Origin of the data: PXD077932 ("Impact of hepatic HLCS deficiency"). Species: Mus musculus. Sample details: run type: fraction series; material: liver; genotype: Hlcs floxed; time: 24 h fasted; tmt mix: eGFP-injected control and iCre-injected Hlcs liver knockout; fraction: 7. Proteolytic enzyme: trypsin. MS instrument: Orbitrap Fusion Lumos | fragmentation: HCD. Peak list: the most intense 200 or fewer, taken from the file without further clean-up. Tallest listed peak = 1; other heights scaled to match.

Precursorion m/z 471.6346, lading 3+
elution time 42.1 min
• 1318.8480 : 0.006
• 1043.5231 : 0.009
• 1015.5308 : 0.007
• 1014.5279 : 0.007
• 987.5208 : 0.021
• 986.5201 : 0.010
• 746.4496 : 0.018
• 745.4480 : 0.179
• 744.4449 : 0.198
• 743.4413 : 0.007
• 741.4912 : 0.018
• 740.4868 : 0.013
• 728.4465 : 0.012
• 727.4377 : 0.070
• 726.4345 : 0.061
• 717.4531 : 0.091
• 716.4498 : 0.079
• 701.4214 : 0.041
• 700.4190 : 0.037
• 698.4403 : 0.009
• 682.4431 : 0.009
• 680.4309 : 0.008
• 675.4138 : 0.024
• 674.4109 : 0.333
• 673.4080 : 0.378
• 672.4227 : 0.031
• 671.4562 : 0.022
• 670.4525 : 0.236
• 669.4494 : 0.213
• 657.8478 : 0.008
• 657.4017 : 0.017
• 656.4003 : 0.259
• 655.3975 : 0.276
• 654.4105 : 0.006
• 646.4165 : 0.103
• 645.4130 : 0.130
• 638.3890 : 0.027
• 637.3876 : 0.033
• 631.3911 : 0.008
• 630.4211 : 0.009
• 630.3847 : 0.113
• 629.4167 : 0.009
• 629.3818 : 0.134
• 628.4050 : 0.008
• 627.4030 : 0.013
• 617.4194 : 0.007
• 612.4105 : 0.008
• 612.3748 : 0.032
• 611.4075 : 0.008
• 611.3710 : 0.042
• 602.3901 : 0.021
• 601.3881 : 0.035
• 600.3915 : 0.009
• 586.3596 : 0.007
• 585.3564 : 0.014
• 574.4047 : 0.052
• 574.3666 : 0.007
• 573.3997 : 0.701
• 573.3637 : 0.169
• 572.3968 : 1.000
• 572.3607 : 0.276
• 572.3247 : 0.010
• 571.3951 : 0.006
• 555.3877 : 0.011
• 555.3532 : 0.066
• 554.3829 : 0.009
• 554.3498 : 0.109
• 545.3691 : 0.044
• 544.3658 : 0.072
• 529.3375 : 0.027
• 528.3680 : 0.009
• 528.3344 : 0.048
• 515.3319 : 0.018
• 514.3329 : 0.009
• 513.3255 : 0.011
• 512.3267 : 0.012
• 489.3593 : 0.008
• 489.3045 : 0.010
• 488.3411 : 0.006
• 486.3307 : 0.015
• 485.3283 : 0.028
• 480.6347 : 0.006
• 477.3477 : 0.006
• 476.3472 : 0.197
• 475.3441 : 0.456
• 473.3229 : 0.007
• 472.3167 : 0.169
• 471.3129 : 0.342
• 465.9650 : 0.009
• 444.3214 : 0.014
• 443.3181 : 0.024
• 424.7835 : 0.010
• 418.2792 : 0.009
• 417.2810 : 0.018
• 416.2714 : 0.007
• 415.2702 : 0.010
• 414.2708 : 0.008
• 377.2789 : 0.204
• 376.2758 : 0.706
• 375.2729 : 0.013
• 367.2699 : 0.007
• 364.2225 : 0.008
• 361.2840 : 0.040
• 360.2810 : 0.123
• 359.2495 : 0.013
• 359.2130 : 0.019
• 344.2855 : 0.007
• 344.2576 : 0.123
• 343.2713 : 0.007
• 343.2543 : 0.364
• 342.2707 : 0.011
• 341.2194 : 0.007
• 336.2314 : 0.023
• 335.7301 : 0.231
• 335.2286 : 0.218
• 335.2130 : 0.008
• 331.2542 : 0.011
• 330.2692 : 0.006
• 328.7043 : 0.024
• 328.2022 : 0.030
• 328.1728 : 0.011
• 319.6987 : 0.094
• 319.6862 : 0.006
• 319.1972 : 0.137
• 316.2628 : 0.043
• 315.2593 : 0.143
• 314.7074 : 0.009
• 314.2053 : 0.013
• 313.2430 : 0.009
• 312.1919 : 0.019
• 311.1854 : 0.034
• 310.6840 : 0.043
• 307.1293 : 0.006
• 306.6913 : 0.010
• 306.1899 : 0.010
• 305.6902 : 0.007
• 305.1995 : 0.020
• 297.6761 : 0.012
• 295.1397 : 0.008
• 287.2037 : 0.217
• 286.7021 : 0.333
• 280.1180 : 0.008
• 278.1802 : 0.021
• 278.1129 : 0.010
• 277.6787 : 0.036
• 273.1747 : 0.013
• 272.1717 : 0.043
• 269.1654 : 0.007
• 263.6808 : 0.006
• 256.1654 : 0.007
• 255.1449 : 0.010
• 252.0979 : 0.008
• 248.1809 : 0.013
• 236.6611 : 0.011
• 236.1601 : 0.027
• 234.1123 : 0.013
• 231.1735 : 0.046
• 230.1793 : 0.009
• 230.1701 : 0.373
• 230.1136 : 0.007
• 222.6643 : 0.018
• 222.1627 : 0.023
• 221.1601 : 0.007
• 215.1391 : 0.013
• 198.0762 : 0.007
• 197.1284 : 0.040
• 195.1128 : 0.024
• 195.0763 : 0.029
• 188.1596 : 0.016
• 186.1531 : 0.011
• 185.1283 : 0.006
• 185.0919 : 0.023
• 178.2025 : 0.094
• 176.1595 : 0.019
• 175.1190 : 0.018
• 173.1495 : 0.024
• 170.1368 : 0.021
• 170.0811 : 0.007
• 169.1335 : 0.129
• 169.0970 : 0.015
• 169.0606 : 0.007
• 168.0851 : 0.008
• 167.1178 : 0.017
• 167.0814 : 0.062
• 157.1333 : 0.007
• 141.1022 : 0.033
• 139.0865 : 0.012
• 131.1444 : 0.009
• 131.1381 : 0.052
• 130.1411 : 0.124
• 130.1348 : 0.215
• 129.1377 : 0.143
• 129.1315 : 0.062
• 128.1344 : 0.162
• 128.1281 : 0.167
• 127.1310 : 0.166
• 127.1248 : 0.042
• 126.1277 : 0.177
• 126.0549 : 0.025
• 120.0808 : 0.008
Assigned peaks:
- 126.1277: reporter
- 127.1248: reporter
- 127.1310: reporter
- 128.1281: reporter
- 128.1344: reporter
- 129.1315: reporter
- 129.1377: reporter
- 130.1348: reporter
- 130.1411: reporter
- 131.1381: reporter
- 131.1444: reporter
- 141.1022: int(AP-CO)
- 167.1178: int(PP-CO)
- 169.0970: int(AP)
- 169.1335: int(PV-CO)
- 170.1368: int(PV-CO) iso1
- 195.1128: int(PP)
- 197.1284: int(PV)
- 230.1136: int(QT)
- 230.1701: tag ion
- 231.1735: tag ion iso1
- 286.7021: y3 2+
- 287.2037: y3 2+ iso1
- 315.2593: a1
- 316.2628: a1 iso1
- 335.2286: y4 2+
- 343.2543: b1
- 344.2576: b1 iso1
- 359.2495: y1-NH3
- 376.2758: y1
- 377.2789: y1 iso1
- 443.3181: a2
- 444.3214: a2 iso1
- 475.3441: y2
- 476.3472: y2 iso1
- 477.3477: y2 iso2
- 544.3658: a3
- 545.3691: a3 iso1
- 554.3498: b3-H2O
- 554.3829: y3-H2O
- 555.3532: b3-H2O iso1
- 572.3607: b3
- 572.3968: y3
- 573.3637: b3 iso1
- 573.3997: y3 iso1
- 574.3666: b3 iso2
- 574.4047: y3 iso2
- 645.4130: a4
- 646.4165: a4 iso1
- 655.3975: b4-H2O
- 669.4494: y4
- 673.4080: b4
- 674.4109: b4 iso1
- 675.4138: b4 iso2
- 716.4498: a5
- 726.4345: b5-H2O
- 740.4868: y5
- 744.4449: b5
- 745.4480: b5 iso1
- 746.4496: b5 iso2
Potential peptides:
  [TMT6plex]-IQTTAPPVK[TMT6plex] - very strong
Modifications: a TMT 6/10/11-plex tag on the N-terminus and a TMT 6/10/11-plex tag on K9
Elemental formula: C59[13C]8H115N13[15N]2O17
Share of listed intensity explained: 71%
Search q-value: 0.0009
Measured neutral mass: 1411.882 Da
Residues the ladder does not order: Q2-T3